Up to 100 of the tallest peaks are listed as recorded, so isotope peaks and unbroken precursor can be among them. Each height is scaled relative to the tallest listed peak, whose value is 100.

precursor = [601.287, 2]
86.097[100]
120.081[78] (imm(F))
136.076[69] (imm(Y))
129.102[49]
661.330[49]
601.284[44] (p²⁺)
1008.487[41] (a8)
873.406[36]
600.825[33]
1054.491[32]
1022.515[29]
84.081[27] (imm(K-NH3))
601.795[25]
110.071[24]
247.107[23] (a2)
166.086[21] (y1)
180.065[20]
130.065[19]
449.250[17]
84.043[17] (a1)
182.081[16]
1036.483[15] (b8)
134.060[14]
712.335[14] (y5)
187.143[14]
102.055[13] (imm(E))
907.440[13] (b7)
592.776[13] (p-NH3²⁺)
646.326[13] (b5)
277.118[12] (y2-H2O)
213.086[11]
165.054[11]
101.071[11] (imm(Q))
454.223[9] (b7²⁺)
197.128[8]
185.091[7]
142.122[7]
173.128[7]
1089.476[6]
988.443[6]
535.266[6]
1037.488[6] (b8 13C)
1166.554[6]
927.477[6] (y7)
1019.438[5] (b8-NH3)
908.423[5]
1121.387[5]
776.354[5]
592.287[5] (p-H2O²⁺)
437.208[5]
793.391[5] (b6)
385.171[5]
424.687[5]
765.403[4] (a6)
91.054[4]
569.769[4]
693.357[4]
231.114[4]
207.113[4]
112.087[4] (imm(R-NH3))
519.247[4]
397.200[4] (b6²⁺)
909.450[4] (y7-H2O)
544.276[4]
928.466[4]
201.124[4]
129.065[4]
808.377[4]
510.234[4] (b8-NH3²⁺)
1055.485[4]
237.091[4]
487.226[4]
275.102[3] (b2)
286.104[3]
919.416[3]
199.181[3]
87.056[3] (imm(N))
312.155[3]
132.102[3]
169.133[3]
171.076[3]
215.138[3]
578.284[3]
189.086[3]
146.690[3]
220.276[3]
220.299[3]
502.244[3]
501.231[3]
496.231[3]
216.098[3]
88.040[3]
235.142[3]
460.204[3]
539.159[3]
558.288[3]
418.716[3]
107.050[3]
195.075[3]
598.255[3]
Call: [Gln->pyro-Glu]-QYSKRFNEF (firm)
Molecular formula: C56H76N14O16
Matched intensity: 41%
Bonds covered: 6 of 8
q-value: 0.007
Organism: Homo sapiens
Neutral mass: 1200.559 Da

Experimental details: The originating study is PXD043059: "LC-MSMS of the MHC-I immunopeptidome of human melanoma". The biological source of the sample is Homo sapiens. Sample conditions: extract: MHC class I immunoprecipitated peptides. The peptides were measured without protease digestion. What were the spectra measured on? orbitrap.